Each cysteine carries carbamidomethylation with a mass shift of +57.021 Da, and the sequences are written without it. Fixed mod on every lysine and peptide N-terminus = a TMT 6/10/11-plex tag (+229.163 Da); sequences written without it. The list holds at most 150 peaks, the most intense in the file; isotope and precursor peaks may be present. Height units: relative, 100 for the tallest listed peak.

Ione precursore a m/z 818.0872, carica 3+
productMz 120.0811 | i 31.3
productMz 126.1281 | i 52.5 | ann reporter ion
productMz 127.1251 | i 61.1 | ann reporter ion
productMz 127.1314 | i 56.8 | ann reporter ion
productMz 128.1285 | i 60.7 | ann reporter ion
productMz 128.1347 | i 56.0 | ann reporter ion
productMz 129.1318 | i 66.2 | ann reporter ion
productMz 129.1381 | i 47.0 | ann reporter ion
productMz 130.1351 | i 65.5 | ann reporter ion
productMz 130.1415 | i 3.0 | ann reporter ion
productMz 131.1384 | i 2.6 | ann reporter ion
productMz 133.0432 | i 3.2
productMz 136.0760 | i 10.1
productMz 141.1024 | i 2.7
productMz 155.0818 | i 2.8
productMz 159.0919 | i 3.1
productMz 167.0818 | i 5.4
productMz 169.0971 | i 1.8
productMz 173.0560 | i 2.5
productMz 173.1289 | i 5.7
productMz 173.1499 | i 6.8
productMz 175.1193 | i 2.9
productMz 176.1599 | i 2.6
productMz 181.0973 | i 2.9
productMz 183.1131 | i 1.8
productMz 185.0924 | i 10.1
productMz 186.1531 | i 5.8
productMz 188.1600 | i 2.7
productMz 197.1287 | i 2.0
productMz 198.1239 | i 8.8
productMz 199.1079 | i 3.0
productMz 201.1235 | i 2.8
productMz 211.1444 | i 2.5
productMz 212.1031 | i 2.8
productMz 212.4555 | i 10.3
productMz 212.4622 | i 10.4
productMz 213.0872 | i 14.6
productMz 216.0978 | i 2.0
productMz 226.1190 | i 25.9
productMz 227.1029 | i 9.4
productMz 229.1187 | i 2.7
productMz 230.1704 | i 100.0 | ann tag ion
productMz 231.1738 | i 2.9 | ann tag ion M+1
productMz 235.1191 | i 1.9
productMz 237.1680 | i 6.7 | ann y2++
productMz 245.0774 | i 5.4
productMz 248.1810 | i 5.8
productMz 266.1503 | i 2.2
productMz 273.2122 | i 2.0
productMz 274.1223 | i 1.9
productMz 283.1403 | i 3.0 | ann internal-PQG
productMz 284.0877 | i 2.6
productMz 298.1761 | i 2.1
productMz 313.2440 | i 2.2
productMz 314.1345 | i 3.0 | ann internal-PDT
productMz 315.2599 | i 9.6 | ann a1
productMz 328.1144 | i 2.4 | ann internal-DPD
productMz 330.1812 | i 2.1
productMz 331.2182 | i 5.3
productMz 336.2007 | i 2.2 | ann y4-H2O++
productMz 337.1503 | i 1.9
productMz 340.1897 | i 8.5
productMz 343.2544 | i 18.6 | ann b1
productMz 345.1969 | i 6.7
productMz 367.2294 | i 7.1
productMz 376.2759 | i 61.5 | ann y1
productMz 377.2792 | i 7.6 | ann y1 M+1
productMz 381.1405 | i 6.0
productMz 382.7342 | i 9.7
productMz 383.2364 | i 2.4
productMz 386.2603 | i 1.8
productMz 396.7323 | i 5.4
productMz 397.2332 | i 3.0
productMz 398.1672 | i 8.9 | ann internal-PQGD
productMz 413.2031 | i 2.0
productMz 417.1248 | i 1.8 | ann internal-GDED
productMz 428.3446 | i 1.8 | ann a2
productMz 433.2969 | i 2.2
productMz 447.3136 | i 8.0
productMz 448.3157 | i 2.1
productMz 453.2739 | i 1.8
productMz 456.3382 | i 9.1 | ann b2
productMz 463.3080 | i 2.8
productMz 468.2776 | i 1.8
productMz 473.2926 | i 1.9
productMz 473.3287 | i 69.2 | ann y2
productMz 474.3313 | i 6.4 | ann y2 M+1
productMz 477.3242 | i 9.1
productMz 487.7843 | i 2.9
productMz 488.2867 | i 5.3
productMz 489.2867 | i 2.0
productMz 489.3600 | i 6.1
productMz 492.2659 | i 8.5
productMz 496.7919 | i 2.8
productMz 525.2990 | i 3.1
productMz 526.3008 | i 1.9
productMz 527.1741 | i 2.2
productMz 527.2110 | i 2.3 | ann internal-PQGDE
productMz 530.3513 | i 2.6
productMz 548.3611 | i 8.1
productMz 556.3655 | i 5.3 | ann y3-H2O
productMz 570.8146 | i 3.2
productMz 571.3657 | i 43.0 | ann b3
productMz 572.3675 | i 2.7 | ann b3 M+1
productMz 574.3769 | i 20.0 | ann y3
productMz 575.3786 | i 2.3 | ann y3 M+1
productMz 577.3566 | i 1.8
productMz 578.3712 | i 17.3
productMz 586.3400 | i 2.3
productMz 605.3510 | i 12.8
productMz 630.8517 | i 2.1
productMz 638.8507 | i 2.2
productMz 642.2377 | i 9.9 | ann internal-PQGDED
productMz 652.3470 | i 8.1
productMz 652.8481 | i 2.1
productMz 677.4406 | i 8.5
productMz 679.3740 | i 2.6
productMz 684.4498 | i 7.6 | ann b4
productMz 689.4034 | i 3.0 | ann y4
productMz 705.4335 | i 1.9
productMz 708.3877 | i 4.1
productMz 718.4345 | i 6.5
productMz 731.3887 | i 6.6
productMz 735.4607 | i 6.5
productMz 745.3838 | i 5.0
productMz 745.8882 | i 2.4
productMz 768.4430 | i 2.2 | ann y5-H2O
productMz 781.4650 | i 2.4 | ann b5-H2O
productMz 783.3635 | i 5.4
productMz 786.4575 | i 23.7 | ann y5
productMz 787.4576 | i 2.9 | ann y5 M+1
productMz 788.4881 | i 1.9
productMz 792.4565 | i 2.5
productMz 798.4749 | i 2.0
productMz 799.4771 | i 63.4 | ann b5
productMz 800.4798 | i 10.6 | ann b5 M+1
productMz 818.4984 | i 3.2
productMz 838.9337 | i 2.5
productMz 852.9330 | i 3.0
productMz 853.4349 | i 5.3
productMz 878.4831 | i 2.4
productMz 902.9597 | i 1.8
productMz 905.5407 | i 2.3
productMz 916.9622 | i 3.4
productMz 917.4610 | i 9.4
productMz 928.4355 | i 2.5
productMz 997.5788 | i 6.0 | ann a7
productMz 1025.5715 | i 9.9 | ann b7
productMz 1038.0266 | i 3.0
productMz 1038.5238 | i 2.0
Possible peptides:
  LLDLDPEPQGDEDPDTPK | confident
PTMs: only the fixed ones; Elemental formula: C101[13C]8H172N22[15N]2O39; Bond coverage: 11 of 17

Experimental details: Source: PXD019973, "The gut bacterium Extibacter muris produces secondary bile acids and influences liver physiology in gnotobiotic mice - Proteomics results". This sample is of Mus musculus origin. Sample conditions: material: liver. Peptides were generated by digestion with trypsin. Measurements were performed with Q Exactive HF as the instrument.